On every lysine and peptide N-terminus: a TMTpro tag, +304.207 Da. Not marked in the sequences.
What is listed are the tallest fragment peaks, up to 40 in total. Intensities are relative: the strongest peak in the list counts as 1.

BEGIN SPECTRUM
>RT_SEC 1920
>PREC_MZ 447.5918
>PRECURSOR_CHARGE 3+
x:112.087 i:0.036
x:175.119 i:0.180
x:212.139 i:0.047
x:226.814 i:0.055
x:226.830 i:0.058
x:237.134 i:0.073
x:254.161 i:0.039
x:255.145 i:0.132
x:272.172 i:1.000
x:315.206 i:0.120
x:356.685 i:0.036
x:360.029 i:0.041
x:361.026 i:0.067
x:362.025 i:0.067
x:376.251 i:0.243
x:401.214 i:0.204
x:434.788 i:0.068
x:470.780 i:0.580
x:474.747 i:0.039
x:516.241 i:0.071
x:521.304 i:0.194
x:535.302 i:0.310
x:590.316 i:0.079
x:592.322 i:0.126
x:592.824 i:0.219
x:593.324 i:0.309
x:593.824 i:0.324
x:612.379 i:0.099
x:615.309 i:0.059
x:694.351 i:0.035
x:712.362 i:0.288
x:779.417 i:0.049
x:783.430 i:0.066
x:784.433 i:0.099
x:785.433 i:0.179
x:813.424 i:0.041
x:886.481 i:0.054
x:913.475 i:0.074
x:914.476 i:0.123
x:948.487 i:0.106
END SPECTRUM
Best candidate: APRPVDEPR (99%)
Mass error: +0.2 ppm
Matched intensity: 60%
Cleavages seen: 7 of 8
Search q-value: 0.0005
Stretches of unproven order: P2-R3
What each peak is: {"immonium R-NH3": 112.087, "y1": 175.119, "y2-H2O": 254.161, "y2-NH3": 255.145, "y2": 272.172, "b3^2+": 315.206, "y6^2+": 356.685, "b1": 376.251, "y3": 401.214, "b6^2+": 470.780, "y8-NH3^2+": 474.747, "y4": 516.241, "b7^2+": 535.302, "b3-NH3": 612.379, "y5": 615.309, "y6-H2O": 694.351, "y6": 712.362, "y8-NH3": 948.487}

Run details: The peptides come from proteins digested with trypsin. Acquired on Orbitrap Fusion Lumos.